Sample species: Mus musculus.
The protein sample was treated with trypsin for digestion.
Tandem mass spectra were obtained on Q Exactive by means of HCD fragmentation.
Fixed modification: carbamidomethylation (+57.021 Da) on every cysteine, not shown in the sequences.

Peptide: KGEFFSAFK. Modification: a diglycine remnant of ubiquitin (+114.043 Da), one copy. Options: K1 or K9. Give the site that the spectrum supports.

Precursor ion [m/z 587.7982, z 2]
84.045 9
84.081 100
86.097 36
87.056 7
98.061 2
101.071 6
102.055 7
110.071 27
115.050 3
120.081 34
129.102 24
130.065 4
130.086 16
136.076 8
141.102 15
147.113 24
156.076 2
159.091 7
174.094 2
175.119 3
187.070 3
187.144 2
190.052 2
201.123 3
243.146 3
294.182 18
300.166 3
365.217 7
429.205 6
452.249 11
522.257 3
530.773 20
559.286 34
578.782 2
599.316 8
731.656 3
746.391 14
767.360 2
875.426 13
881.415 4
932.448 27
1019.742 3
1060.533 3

Take y1 at 147.113, y2 at 294.182 and y8 at 932.448: this evidence fits K1 and not K9. Site = K1; peptide = K[GG]GEFFSAFK.

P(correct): 0.99
Labelled peaks: 84.045 is immonium E-18, 84.081 is immonium K-17, 102.055 is immonium E, 120.081 is immonium F, 129.102 is y1-18, 130.086 is y1-17, 147.113 is y1, 294.182 is y2, 300.166 is b2, 365.217 is y3, 429.205 is b3, 452.249 is y4, 599.316 is y5, 746.391 is y6, 875.426 is y7, 881.415 is b7, 932.448 is y8